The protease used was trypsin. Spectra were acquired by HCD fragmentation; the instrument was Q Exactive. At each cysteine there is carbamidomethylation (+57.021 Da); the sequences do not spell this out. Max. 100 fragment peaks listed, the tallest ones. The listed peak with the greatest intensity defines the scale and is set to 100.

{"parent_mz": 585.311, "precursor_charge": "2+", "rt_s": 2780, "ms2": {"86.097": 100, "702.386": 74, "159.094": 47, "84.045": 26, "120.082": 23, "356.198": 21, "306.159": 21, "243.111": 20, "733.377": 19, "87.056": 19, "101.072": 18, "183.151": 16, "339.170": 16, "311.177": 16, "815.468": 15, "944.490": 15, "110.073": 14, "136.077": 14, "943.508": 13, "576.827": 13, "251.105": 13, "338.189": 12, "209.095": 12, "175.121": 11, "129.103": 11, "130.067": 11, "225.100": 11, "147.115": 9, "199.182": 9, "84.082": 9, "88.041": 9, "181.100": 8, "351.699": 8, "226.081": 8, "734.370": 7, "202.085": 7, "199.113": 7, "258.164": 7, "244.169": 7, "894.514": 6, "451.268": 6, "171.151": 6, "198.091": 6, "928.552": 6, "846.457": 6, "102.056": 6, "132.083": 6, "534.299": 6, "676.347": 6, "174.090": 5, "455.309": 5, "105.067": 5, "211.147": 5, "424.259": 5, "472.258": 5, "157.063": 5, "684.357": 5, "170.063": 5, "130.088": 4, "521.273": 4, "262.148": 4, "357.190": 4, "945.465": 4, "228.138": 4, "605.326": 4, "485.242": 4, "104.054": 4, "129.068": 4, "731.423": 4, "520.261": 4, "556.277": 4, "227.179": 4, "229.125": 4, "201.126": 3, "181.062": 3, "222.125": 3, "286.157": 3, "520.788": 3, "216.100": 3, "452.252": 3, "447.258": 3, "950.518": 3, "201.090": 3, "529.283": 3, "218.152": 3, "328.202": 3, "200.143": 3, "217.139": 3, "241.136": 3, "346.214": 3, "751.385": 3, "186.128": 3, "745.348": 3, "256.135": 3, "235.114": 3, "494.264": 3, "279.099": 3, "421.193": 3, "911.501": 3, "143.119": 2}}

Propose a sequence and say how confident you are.
EPPLGGVVDMR (high)

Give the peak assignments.
84.045 Imm-E-H2O
86.097 Imm-L/I
88.041 Imm-D
102.056 a1
104.054 Imm-M
175.121 y1
199.113 a2
209.095 b2-H2O
228.138 LGG internal
306.159 y2
421.193 y3
424.259 PLGGV internal
472.258 y9++
494.264 b5
520.261 y4
520.788 y10++
676.347 y6
731.423 b8-H2O
733.377 y7
846.457 y8
943.508 y9